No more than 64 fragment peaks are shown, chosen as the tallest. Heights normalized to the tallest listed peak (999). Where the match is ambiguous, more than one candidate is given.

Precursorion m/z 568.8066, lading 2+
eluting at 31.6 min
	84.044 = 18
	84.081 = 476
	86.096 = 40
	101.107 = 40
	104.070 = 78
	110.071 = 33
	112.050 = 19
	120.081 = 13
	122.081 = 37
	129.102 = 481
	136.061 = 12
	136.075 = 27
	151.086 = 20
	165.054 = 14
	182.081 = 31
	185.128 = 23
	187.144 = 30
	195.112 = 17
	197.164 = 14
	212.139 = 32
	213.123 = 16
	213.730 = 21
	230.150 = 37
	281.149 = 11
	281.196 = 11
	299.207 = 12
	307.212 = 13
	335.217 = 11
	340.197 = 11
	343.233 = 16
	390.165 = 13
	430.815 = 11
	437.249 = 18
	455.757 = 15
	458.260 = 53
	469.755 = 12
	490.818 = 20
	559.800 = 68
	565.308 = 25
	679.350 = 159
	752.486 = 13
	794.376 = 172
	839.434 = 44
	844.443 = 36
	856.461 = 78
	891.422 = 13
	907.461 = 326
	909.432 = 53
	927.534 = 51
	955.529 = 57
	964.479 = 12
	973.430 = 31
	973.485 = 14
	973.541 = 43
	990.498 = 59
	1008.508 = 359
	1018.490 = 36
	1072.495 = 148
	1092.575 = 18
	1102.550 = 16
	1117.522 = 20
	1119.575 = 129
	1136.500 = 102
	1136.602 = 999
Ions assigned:
84.044 → Q-NH3 immonium
84.081 → K-NH3 immonium
86.096 → L/I immonium
101.107 → a1
136.075 → Y immonium
182.081 → y1
212.139 → b2-H2O
213.123 → b2-NH3
230.150 → b2
281.149 → y2
343.233 → b3
437.249 → y3
458.260 → b4
469.755 → b8-NH3++
559.800 → precursor-H2O++
565.308 → y4
679.350 → y5
794.376 → y6
839.434 → b7-NH3
856.461 → b7
907.461 → y7
927.534 → a8
955.529 → b8
990.498 → y8-H2O
1008.508 → y8
1136.602 → precursor
Sequence: KTIDNQRVY (confidence 99%)
Formula: C49H81N15O16
Calculated mass: 1135.5986 Da
Precursor error: +0.1 ppm
Matched intensity: 67%
Cleavages seen: 8 of 8
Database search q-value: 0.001
Species: Homo sapiens
Neutral mass: 1135.599 Da

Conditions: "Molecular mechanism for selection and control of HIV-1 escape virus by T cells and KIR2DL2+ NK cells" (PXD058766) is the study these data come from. Organisms in this study: Homo sapiens and Human immunodeficiency virus 1. The study examines how HLA-C*12:02-restricted CD8+ T cells select an HIV-1 Pol escape mutant (PolV472A) and how KIR2DL2+ NK cells recognise cells infected with it. HLA class I immunopeptidomes were profiled from CD4.221-C*12:02 cells infected with wild-type NL4-3 or the PolV472A mutant virus, each sample split into odd and even HPLC fraction pools. Conditions of this sample: strain: CD4.221-C*12:02; material: B lymphoblastoid cells; treatment: HIV-1 NL4-3 infection; genotype: virus wild type; time: 3 days post infection; extract: HLA class I peptides (W6/32 immunoprecipitation); fraction: even fraction pool. Data were acquired on peptides that had not been treated with a protease. Mass spectrometer: Q Exactive HF.